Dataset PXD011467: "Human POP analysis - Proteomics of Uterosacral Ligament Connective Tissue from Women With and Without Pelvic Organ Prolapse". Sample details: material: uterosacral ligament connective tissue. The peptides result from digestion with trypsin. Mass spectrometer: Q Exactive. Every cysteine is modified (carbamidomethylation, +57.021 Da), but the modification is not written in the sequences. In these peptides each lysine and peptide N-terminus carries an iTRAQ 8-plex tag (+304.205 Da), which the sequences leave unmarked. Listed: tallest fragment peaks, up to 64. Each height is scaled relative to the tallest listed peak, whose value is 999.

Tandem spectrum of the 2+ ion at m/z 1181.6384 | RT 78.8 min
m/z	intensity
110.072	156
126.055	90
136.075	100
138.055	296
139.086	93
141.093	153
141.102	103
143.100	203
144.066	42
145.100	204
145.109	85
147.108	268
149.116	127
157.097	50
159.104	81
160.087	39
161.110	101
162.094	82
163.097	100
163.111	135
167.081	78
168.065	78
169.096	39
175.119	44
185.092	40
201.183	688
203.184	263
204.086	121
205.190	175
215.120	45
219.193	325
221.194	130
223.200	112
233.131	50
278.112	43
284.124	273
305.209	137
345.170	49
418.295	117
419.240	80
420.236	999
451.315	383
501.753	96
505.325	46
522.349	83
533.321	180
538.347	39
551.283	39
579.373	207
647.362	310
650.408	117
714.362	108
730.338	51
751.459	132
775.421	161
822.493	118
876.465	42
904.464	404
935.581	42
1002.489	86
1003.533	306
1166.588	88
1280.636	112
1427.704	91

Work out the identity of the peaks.
451.315 y(1) +K
522.349 y(2) +A
579.373 y(3) +G
650.408 y(4) +A
751.459 y(5) +T
822.493 y(6) +A
935.581 y(7) +L
420.236 b(1) +D
533.321 b(2) +I
647.362 b(3) +N
775.421 b(4) +Q
904.464 b(5) +E
1003.533 b(6) +V
1166.588 b(7) +Y
1280.636 b(8) +N
1427.704 b(9) +F
505.325 a(2)
876.465 a(5)
278.112 int(YN)
136.075 Imm-Y
305.209 tag ion

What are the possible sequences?
DINQEVYNFLATAGAK (confident, 99%)